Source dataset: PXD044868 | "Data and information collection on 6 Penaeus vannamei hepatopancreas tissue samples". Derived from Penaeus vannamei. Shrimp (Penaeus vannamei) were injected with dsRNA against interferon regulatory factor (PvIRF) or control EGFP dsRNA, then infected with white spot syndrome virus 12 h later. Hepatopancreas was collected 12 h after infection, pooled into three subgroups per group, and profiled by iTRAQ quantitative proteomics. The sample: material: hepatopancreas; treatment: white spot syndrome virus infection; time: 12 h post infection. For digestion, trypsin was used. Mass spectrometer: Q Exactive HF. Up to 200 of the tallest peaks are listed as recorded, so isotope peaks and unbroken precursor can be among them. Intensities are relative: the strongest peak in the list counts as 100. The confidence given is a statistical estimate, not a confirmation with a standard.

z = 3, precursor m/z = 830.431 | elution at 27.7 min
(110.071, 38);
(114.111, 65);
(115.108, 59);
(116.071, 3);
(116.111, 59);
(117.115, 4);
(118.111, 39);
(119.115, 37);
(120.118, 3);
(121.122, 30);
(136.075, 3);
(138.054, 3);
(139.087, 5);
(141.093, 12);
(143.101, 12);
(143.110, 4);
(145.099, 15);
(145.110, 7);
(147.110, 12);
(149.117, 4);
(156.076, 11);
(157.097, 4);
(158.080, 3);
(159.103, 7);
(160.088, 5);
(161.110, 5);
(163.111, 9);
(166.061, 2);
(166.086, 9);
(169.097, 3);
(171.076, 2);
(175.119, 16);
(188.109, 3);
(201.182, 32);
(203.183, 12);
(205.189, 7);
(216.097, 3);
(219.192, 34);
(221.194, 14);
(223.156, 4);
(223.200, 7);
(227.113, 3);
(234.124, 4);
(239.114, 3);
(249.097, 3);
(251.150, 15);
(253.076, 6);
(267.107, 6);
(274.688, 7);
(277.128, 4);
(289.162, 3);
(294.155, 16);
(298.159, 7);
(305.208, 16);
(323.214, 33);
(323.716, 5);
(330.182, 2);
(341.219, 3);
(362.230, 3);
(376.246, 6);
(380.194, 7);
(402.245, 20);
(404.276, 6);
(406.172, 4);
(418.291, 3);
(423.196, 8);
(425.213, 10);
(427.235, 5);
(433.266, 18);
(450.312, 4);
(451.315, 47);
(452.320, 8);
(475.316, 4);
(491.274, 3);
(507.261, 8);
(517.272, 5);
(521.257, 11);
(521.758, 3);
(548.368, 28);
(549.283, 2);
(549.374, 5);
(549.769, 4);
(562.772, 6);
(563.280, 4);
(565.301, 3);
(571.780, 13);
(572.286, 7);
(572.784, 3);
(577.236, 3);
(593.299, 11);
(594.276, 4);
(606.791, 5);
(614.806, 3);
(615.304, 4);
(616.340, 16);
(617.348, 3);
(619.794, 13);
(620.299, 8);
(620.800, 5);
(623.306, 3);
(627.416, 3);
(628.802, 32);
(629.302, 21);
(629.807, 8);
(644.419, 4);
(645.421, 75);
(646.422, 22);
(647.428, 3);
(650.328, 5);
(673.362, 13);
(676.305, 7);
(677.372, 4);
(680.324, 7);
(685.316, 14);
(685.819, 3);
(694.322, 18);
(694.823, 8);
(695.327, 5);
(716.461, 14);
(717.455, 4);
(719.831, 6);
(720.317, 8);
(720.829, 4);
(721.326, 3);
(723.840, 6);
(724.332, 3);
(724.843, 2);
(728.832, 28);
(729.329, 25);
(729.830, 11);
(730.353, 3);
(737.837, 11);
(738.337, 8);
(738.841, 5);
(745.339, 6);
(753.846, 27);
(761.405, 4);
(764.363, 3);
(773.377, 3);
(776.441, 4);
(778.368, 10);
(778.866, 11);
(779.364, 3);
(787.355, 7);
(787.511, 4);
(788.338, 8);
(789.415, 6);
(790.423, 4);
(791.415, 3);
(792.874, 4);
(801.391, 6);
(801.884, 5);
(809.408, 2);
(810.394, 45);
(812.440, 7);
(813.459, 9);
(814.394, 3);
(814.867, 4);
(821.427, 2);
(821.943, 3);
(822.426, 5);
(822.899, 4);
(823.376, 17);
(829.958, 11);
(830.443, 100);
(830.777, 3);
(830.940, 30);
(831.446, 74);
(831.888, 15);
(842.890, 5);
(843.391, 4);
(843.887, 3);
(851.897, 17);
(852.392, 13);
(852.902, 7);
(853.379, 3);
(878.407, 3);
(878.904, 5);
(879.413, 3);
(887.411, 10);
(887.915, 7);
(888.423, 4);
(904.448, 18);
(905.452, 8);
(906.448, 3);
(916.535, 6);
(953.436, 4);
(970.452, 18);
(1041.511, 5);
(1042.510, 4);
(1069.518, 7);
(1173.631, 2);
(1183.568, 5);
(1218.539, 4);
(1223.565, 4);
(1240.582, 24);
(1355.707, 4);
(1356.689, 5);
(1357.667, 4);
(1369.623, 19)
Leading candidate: (+304.21)-QC(+57.02)PVDHTNMSVEAAPPK(+304.21)
Confidence: 0.99
Close rivals: -
Mods: an iTRAQ 8-plex tag on the N-terminus, carbamidomethylation on C2 and an iTRAQ 8-plex tag on K17
Chemical formula: C92[13C]14H173N29[15N]2O33S2
Bond coverage: 15 of 16
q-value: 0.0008
Taxon: Penaeus vannamei
Order not shown by the fragments: P3-V4
Marked peaks: 645.421 = y3; 114.111 = reporter ion; 115.108 = reporter ion; 116.111 = reporter ion; 451.315 = y1; 118.111 = reporter ion; 110.071 = Imm-H; 119.115 = reporter ion; 323.214 = y3(2+); 628.802 = b8(2+); 121.122 = reporter ion; 548.368 = y2; 728.832 = b10-H2O(2+); 729.329 = b10-H2O(2+) 13C; 646.422 = y3 13C; 629.302 = b8(2+) 13C; 1369.623 = b9-H2O; 433.266 = b1; 694.322 = b9(2+); 904.448 = b5; 851.897 = b12(2+); 716.461 = y4; 685.316 = b9-H2O(2+); 619.794 = b8-H2O(2+); 852.392 = b12(2+) 13C; 571.780 = b7(2+); 593.299 = b2; 521.257 = b6(2+); 737.837 = b10(2+); 729.830 = b10-H2O(2+) 13C2; 778.866 = b11-NH3(2+); 887.411 = b13(2+); 778.368 = b11-H2O(2+); 905.452 = b5 13C; 694.823 = b9(2+) 13C; 620.299 = b8-H2O(2+) 13C; 629.807 = b8(2+) 13C2; 738.337 = b10(2+) 13C; 452.320 = y1 13C; 274.688 = y2(2+); 887.915 = b13(2+) 13C; 572.286 = b7(2+) 13C; 789.415 = b4; 562.772 = b7-H2O(2+); 916.535 = y6; 620.800 = b8-H2O(2+) 13C2; 549.374 = y2 13C; 1041.511 = b6; 878.904 = b13-NH3(2+); 323.716 = y3(2+) 13C; 695.327 = b9(2+) 13C2; 842.890 = b12-H2O(2+); 738.841 = b10(2+) 13C2; 888.423 = b13(2+) 13C2; 790.423 = b4 13C; 843.391 = b12-H2O(2+) 13C; 117.115 = reporter ion; 1042.510 = b6 13C; 216.097 = int. TN; 239.114 = int. HT; 565.301 = a2; 779.364 = b11-NH3(2+) 13C; 879.413 = b13-NH3(2+) 13C; 120.118 = reporter ion; 878.407 = b13-H2O(2+); 906.448 = b5 13C2; 685.819 = b9-H2O(2+) 13C; 627.416 = y3-H2O; 521.758 = b6(2+) 13C; 572.784 = b7(2+) 13C2; 169.097 = int. AP; 647.428 = y3 13C2; 843.887 = b12-H2O(2+) 13C2